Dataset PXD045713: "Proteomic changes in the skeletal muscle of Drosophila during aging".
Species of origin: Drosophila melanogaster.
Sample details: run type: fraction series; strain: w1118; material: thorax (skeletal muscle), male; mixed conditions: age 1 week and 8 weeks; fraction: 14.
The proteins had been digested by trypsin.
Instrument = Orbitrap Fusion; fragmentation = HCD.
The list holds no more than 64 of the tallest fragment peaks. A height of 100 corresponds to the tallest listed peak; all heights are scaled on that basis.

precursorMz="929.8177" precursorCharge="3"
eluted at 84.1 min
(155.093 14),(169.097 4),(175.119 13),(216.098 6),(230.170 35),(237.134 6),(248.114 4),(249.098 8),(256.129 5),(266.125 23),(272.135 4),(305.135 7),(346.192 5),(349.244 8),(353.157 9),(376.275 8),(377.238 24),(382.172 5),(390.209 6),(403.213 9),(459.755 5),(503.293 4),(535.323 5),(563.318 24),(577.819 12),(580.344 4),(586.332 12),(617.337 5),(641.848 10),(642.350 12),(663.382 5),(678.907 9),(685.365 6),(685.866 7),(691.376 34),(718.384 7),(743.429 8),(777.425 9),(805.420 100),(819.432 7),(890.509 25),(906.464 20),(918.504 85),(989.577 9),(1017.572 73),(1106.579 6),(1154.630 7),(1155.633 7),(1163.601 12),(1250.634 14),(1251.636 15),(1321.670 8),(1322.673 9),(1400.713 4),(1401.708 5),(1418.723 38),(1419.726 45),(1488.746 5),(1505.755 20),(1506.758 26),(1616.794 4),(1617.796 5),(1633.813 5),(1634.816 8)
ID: [+229.1629]-FWQNLVHQSPASGSISTTNITNR
Assignment confidence: 0.99
Could also be: none
Mods: a TMT 6/10/11-plex tag on the N-terminus
Monoisotopic mass: 2786.4303 Da
Precursor mass error: +0.4 ppm
Precursor neutral mass: 2786.431 Da
Order not shown by the fragments: S14-I15, T21-N22
Annotated peaks:
169.097,internal PA
175.119,y1
216.098,internal QS
230.170,cleaved tag
237.134,internal VH
256.129,internal SPA
266.125,internal HQ
272.135,y2-NH3
349.244,a1
353.157,internal HQS
377.238,b1
390.209,y3
503.293,y4
535.323,a2
563.318,b2
577.819,b7 2+
617.337,y5
641.848,b8 2+
642.350,b8 2+ iso1
663.382,a3
685.365,b9 2+
685.866,b9 2+ iso1
691.376,b3
718.384,y6
777.425,a4
805.420,b4
819.432,y7
890.509,a5
906.464,y8
918.504,b5
989.577,a6
1017.572,b6
1106.579,y10
1154.630,b7
1155.633,b7 iso1
1163.601,y11
1250.634,y12
1251.636,y12 iso1
1321.670,y13
1322.673,y13 iso1
1400.713,y14-H2O
1401.708,y14-NH3
1418.723,y14
1419.726,y14 iso1
1505.755,y15
1506.758,y15 iso1
1616.794,y16-NH3
1617.796,y16-NH3 iso1
1633.813,y16
1634.816,y16 iso1